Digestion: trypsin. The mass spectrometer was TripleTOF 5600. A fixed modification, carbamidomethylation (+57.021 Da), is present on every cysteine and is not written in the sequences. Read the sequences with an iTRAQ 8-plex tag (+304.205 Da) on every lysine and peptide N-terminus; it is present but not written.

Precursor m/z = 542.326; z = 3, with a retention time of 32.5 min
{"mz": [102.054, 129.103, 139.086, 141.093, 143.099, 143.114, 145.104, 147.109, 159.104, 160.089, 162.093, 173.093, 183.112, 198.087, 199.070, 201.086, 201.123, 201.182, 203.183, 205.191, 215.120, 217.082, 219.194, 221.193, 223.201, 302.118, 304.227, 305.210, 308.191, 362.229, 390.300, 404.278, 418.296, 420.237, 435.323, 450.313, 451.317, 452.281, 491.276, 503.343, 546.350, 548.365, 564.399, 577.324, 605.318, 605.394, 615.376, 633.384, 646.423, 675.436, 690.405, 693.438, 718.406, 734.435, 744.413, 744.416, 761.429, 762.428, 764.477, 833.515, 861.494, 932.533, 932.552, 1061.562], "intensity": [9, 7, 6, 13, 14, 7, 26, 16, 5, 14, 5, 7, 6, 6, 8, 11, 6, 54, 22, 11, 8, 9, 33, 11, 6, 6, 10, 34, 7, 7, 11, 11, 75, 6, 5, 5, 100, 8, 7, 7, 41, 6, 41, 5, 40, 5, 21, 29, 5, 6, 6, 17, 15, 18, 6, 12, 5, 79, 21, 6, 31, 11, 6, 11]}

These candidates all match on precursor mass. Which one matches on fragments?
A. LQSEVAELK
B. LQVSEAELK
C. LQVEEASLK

Result: A, LQSEVAELK.

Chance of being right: 99%
Explained peaks:
E immonium	102.054
internal-AE-CO	173.093
internal-SE-H2O	199.070
internal-AE	201.086
internal-SE	217.082
whole tag	305.210
a(1)	390.300
b(1)	418.296
y(1)	451.317
b(2)	546.350
y(2)	564.399
a(3)	605.394
b(3)-H2O	615.376
b(3)	633.384
y(3)-H2O	675.436
y(3)	693.438
a(4)	734.435
b(4)-H2O	744.416
b(4)	762.428
y(4)	764.477
b(5)	861.494
b(6)	932.533
b(7)	1061.562